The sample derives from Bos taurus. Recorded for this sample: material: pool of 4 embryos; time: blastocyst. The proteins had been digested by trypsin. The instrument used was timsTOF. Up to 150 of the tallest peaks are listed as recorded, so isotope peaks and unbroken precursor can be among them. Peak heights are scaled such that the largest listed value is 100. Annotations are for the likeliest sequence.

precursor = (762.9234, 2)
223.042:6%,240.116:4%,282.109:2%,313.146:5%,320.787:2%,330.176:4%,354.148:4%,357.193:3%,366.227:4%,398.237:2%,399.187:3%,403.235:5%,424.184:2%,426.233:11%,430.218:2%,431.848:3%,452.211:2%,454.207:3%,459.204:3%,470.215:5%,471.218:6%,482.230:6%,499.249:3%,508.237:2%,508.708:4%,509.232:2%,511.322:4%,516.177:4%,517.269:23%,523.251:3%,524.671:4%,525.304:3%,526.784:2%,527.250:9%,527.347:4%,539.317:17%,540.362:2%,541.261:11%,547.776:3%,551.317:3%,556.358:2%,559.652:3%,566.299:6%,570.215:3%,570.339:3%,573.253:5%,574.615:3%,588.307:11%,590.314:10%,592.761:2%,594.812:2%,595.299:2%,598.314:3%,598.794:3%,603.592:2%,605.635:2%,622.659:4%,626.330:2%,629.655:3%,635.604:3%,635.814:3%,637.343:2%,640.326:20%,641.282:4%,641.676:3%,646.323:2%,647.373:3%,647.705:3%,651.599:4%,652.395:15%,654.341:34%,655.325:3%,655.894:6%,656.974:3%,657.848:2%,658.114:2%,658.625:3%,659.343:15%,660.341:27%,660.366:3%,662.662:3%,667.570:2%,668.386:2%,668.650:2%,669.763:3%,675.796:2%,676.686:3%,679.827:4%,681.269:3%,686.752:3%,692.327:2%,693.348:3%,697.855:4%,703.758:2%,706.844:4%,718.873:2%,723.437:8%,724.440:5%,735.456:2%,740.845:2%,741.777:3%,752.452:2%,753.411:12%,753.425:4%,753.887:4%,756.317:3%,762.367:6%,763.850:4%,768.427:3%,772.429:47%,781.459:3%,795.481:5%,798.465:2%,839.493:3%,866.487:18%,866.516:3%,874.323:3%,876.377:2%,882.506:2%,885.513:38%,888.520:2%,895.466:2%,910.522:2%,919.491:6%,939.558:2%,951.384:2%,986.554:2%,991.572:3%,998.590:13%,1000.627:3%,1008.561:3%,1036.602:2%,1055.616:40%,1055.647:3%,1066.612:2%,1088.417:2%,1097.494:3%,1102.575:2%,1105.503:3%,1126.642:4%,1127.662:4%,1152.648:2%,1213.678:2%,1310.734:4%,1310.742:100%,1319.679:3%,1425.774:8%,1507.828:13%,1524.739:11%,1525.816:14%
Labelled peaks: 403.235: y5, 517.269: y7 +GG, 588.307: y8 +A, 659.343: y9 +A, 330.176: y9^2, 772.429: y10 +I, 885.513: y11 +L, 998.590: y12 +L, 1055.616: y13 +G, 1126.642: y14 +A, 1213.678: y15 +S, 1310.742: y16 +P, 1425.774: y17 +D, 399.187: b4, 470.215: b5 +A, 527.250: b6 +G, 640.326: b7 +L, 753.411: b8 +L, 866.487: b9 +I, 1008.561: b11 +AA, 452.211: b5-18, 509.232: b6-18, 499.249: a6, 426.233: internal-PSAGL, 539.317: internal-PSAGLL
Peptide: VDPSAGLLIAAGGGGAAK - 0.99
PTMs: none | Formula: C66H113N19O22 | Theoretical neutral mass: 1523.8308 Da | Precursor error: +1.0 ppm | Intensity explained: 45% | Bond coverage: 12 of 17 | Protein match: Prolactin regulatory element-binding protein (PREB, A0AAA9RV38) | Location: 21-38 | Organism: Bos taurus | Observed mass: 1523.832 Da | Order not shown by the fragments: G14-K18